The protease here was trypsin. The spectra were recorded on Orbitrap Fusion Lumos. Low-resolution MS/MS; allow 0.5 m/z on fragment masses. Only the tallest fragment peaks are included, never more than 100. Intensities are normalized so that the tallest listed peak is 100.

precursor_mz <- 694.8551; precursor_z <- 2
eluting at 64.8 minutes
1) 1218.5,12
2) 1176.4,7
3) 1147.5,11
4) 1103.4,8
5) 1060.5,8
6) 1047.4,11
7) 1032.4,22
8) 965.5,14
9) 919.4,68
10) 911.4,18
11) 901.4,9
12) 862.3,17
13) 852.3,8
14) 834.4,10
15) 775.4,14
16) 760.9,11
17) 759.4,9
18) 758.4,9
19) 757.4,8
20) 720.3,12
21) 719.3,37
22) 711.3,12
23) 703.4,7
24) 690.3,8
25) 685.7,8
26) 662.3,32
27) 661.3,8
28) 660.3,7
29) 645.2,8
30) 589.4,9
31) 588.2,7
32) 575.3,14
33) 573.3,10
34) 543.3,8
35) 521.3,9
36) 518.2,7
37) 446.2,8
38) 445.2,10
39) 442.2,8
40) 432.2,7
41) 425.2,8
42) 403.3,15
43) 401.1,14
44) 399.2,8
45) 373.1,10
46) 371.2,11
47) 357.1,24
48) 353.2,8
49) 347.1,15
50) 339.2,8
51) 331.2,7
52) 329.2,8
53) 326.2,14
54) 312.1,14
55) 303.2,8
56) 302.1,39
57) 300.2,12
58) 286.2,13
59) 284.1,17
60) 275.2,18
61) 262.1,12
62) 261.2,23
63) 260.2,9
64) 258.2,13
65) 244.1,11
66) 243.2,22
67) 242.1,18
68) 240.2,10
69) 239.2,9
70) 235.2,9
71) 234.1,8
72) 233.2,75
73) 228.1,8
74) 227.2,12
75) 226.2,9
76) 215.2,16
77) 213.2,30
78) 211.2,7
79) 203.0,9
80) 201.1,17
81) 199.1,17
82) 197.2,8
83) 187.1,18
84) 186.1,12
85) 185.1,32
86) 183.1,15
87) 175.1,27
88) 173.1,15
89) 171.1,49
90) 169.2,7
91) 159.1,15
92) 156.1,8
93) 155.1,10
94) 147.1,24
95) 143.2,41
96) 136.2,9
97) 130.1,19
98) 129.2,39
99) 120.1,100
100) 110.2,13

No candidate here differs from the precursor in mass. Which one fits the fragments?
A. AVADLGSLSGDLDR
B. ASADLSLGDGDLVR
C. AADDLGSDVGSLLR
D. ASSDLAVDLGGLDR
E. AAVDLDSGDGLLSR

It's A: AVADLGSLSGDLDR. b and y ions matched: 15 for A, 2 for B, 8 for C, 5 for D and 10 for E.

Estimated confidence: very strong
Fragment ions: {"a2+": 143.2, "b2+": 171.1, "y1+": 175.1, "b3+": 242.1, "a4+": 329.2, "b4-H2O+": 339.2, "b4+": 357.1, "y3+": 403.3, "y8++": 432.2, "a5+": 442.2, "y4+": 518.2, "y5+": 575.3, "y6-NH3+": 645.2, "y6+": 662.3, "y7-H2O+": 757.4, "y7-NH3+": 758.4, "y7+": 775.4, "y8+": 862.3, "y9-H2O+": 901.4, "y9+": 919.4, "y10+": 1032.4, "y11+": 1147.5, "y12+": 1218.5}